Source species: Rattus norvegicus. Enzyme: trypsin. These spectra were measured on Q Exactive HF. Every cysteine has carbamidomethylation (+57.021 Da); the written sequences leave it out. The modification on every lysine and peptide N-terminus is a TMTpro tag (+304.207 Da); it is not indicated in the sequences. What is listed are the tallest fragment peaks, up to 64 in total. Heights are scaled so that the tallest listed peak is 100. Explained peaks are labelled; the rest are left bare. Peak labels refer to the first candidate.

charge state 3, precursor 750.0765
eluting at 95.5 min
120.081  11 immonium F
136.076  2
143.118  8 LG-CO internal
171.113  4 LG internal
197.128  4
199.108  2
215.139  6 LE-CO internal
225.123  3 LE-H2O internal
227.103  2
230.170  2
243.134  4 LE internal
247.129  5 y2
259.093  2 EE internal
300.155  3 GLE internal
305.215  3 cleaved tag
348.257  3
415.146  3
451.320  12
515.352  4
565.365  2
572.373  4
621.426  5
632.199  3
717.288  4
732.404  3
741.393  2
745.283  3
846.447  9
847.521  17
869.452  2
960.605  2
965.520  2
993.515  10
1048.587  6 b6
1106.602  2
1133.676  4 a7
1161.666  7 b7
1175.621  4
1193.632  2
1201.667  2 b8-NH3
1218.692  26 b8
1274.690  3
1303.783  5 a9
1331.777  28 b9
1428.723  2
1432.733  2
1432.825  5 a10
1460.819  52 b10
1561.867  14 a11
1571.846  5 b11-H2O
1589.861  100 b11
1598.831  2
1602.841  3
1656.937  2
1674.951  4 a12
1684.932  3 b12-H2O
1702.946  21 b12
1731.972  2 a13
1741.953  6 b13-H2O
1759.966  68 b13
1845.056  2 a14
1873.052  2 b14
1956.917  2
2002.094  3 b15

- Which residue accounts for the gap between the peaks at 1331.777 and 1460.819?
  Delta = 129.042; match: glutamate (E) (residue mass 129.043).

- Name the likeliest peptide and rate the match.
  1) RPFTQNLGLEELGIELD, 0.99

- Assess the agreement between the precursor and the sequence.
  Error in ppm: +0.2 (calculated m/z 750.0763).

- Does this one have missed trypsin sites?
  Missed sites: 0.